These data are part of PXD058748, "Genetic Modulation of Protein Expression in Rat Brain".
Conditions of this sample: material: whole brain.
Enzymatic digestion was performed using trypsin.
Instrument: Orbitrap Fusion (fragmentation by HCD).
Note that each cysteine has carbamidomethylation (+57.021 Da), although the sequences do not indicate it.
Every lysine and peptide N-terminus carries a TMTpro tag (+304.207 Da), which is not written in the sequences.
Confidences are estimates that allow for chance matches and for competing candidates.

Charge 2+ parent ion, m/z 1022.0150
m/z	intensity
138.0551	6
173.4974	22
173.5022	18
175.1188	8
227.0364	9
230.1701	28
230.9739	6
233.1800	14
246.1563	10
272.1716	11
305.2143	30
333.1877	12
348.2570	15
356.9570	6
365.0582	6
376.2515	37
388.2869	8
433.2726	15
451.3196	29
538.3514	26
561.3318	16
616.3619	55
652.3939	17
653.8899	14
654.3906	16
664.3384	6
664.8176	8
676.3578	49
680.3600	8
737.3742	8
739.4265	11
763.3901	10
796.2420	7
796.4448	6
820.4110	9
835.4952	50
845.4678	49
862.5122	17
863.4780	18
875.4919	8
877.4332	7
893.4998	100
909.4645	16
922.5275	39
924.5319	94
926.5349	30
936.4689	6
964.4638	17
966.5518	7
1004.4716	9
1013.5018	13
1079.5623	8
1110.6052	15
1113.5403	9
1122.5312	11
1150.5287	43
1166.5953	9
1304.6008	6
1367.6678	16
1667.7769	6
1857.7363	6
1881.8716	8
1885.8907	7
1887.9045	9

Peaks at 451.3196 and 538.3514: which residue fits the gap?
Spacing 87.0318 -> serine (S), residue mass 87.0320.

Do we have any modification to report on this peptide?
No modifications to list.

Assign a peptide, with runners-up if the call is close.
AGQDSGGSGEPGSNSK (99%)

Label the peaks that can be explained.
451.32  y1
538.35  y2
652.39  y3
739.43  y4
796.44  y5
893.50  y6
1079.56  y8
1166.60  y9
1367.67  y12
1667.78  y15
376.25  b1
433.27  b2
561.33  b3
676.36  b4
763.39  b5
820.41  b6
877.43  b7
964.46  b8
1150.53  b10
1304.60  b12
875.49  y6-H2O
348.26  a1
936.47  a8
1122.53  a10
1013.50  precursor-NH3++
305.21  intact tag

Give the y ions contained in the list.
y1, y2, y3, y4, y5, y6, y8, y9, y12 and y15.